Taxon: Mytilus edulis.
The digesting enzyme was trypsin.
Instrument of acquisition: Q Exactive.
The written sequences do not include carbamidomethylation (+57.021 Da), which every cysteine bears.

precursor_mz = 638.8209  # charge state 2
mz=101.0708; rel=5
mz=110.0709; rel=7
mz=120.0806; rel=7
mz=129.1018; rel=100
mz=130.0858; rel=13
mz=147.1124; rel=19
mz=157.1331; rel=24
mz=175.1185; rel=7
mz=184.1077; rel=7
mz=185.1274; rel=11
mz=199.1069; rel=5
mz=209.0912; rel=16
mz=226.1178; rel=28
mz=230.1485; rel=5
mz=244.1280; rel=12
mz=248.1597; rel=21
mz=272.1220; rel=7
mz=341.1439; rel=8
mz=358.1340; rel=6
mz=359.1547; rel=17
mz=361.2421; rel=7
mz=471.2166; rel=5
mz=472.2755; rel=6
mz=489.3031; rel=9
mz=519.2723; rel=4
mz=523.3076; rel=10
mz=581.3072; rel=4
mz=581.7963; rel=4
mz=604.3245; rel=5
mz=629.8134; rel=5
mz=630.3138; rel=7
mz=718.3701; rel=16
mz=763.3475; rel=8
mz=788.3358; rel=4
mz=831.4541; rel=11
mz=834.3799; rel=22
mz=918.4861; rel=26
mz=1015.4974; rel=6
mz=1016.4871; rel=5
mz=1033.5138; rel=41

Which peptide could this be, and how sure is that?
{"DKDSLNDQLTK": "confident, 99%"}

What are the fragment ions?
m/z 101.0708: immonium Q
m/z 129.1018: y1-H2O
m/z 130.0858: y1-NH3
m/z 147.1124: y1
m/z 226.1178: b2-H2O
m/z 230.1485: y2-H2O
m/z 244.1280: b2
m/z 248.1597: y2
m/z 341.1439: b3-H2O
m/z 358.1340: NDQ internal
m/z 359.1547: b3
m/z 361.2421: y3
m/z 471.2166: LNDQ internal
m/z 472.2755: y4-NH3
m/z 489.3031: y4
m/z 581.3072: y10(2+)
m/z 604.3245: y5
m/z 629.8134: precursor-H2O(2+)
m/z 630.3138: precursor-H2O(2+) isotope
m/z 718.3701: y6
m/z 788.3358: b7
m/z 831.4541: y7
m/z 918.4861: y8
m/z 1015.4974: y9-H2O
m/z 1016.4871: y9-NH3
m/z 1033.5138: y9

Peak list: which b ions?
b2, b3 and b7.

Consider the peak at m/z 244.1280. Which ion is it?
m/z: 244.1280 | Ion: b2 | Description: the first 2 residues (DK), charge 1+

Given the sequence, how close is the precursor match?
That is an error of -2.7 ppm, since the calculated m/z is 638.8226.

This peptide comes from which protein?
GOLIM4 (MEDL_21314, A0A8S3RPS2), residues 151 to 161.